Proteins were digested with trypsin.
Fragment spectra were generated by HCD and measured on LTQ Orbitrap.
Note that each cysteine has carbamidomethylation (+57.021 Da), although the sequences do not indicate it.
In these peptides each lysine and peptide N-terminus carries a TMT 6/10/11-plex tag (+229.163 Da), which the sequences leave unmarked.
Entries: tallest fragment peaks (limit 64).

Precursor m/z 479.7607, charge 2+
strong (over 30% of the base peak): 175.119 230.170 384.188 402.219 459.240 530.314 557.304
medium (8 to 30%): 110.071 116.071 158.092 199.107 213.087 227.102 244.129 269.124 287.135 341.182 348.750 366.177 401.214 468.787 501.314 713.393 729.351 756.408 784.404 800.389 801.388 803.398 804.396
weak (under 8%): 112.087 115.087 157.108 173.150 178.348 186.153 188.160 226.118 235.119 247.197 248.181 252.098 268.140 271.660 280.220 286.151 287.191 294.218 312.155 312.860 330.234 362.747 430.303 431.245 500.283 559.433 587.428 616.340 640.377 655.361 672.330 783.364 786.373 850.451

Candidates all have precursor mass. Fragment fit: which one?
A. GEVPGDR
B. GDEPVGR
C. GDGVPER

The answer is C. How many b and y ions does each candidate match? 4 for A, 6 for B and 10 for C.

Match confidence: very high, 99%
Fragment annotation: 112.09 imm. R-NH3, 157.11 y1-H2O, 158.09 y1-NH3, 175.12 y1, 199.11 int. PE-CO, 227.10 int. PE, 230.17 whole tag, 286.15 y2-H2O, 287.14 y2-NH3, 287.19 b1, 384.19 y3-NH3, 401.21 y3, 402.22 b2, 431.25 a3, 459.24 b3, 500.28 y4, 557.30 y5, 655.36 b5, 672.33 y6, 756.41 a6, 784.40 b6